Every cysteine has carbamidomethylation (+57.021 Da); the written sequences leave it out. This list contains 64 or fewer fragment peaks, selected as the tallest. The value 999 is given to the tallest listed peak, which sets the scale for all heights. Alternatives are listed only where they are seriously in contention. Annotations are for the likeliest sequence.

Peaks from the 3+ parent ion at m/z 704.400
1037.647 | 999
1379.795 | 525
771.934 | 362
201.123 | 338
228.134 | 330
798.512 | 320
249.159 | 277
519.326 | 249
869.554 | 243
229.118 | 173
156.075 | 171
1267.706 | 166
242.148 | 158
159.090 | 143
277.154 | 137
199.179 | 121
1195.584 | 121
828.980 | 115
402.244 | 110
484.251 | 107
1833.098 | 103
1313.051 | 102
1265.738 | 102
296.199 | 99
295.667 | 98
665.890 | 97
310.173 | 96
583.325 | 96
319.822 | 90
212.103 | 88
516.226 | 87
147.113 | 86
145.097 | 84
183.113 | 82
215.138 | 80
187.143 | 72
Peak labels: 147.113 y1 +K; 798.512 y7; 869.554 y8 +A; 1037.647 y10 +PA; 519.326 y10^2; 1379.795 y13 +IND; 771.934 y14^2 +Y; 229.118 b2 +EV; 310.173 b3-H2O; 201.123 a2; 228.134 int(VQ); 242.148 int(QL); 249.159 int(LY-CO); 277.154 int(LY)
Leading candidate: EVVQLYINDPAASIVRPVK
Confidence in the match: 90%
Modified residues: none
Molecular formula: C96H159N25O28
Calculated monoisotopic mass: 2110.1786 Da
Explained intensity: 65%
Bonds covered: 7 of 18
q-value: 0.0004
From protein: beta-glucosidase (SAMN05444388_11717, A0A1M5VEF9)
Residues: 679-697
Measured neutral mass: 2110.178 Da
Residues the ladder does not order: E1-V2, V3-L5, I7-D9, P10-A11, S13-V18

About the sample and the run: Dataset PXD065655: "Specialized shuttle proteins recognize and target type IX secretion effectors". Species: Flavobacterium johnsoniae. The sample: strain: CJ1827 (streptomycin-resistant derivative of ATCC 17061); material: cell lysate; medium: Casitone Yeast Extract (CYE); extract: anti-GFP co-immunoprecipitation after DSSO cross-linking. Protease for the digest: trypsin. MS used: Q Exactive Plus. Fragment m/z values are singly charged equivalents where a charge could be assigned, and as recorded otherwise.